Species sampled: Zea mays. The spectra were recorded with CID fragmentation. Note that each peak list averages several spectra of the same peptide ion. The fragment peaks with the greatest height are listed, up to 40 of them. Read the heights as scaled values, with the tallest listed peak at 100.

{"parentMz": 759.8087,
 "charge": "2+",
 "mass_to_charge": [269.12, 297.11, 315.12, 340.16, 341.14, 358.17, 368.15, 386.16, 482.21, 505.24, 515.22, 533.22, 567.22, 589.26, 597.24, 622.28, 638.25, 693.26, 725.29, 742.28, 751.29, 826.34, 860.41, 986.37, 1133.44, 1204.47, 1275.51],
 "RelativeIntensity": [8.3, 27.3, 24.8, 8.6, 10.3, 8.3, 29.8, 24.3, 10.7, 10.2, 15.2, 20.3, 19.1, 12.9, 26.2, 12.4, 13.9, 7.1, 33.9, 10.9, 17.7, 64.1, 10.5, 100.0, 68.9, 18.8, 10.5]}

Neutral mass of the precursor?
The value is 1517.603 Da, the product of (m/z − 1.00728) and 2.

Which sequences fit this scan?
* ENAAFC[+57.0215]TQDC[+57.0215]FR (99%)

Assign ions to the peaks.
986.37 is y7; 1133.44 is y8; 826.34 is y6; 725.29 is y5; 368.15 is b4-H2O; 297.11 is b3-H2O; 597.24 is y4; 315.12 is b3; 386.16 is b4; 533.22 is b5; 567.22 is y8++; 1204.47 is y9; 751.29 is parent-NH3++; 515.22 is b5-H2O; 638.25 is y10++; 482.21 is y3; 1275.51 is y10; 505.24 is a5; 358.17 is a4; 693.26 is b6